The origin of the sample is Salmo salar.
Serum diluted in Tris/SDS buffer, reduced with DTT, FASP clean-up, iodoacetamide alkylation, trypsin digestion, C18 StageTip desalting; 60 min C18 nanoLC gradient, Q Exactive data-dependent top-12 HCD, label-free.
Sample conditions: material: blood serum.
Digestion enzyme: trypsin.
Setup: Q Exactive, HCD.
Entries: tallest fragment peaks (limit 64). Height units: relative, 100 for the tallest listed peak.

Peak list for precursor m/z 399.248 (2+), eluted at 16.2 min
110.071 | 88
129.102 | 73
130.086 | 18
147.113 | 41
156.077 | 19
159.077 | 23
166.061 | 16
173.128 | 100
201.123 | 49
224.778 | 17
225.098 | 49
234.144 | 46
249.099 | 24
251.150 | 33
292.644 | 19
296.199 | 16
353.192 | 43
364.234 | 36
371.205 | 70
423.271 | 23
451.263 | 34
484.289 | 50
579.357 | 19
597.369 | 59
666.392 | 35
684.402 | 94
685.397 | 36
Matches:
#1 LSILHSK, 99%
Elemental formula: C36H64N10O10; Theoretical neutral mass: 796.4807 Da; Matched intensity: 84%; Backbone bonds with an ion: 6 of 6; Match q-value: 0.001; Observed mass: 796.481 Da; Cleavage: one end was not made by the enzyme; Order not fixed by the main ion series: none
Peak labels: imm H (110.07), y_1-H2O (129.10), y_1-NH3 (130.09), y_1 (147.11), a_2 (173.13), b_2 (201.12), internal HS (225.10), y_2 (234.14), internal LH (251.15), b_3-H2O (296.20), y_3-H2O (353.19), internal ILH (364.23), y_3 (371.21), internal SILH (451.26), y_4 (484.29), y_5-H2O (579.36), y_5 (597.37), y_6-H2O (666.39), y_6 (684.40)